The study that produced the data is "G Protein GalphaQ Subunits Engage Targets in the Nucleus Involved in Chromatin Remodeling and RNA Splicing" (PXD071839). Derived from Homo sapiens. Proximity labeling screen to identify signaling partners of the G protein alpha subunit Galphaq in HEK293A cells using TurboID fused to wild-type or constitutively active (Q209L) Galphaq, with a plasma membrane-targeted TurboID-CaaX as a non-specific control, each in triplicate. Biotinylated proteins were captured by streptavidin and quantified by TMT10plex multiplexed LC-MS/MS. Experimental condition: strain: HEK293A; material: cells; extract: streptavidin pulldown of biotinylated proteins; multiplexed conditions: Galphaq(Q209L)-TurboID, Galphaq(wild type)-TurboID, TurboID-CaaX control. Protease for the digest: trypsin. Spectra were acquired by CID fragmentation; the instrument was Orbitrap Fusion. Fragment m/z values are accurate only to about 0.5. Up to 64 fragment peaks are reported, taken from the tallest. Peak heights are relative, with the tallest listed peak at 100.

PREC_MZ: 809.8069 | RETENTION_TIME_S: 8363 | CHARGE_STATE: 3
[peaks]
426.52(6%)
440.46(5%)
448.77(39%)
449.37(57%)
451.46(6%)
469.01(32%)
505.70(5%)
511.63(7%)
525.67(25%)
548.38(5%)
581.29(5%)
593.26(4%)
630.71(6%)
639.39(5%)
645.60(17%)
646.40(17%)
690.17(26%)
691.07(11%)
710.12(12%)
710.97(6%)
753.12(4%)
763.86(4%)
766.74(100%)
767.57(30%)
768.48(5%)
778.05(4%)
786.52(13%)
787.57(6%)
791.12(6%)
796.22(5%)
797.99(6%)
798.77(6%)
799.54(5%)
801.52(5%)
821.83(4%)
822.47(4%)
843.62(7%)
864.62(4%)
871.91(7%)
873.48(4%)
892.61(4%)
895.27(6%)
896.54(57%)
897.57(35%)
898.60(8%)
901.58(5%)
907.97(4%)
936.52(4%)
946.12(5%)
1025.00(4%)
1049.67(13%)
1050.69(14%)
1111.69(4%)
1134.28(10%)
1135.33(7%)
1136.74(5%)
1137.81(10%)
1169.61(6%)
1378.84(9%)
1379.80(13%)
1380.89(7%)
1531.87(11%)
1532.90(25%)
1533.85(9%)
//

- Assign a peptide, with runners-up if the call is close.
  {"[TMTpro]-ILNPHGIPLGPLDFSTK[TMTpro]": "99%"}

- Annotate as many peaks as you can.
  469.01 b6²⁺
690.17 y10²⁺
525.67 b7²⁺
645.60 b3
1049.67 b7
786.52 y4
1531.87 y12-NH3
1378.84 y10
843.62 y13²⁺
787.57 y4 iso1
895.27 b14²⁺
630.71 b9²⁺
440.46 b5²⁺
901.58 y5
639.39 y3
936.52 b6
1111.69 y7

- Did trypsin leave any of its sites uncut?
  There are none.

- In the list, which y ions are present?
  y3, y4, y5, y7, y10 and y13.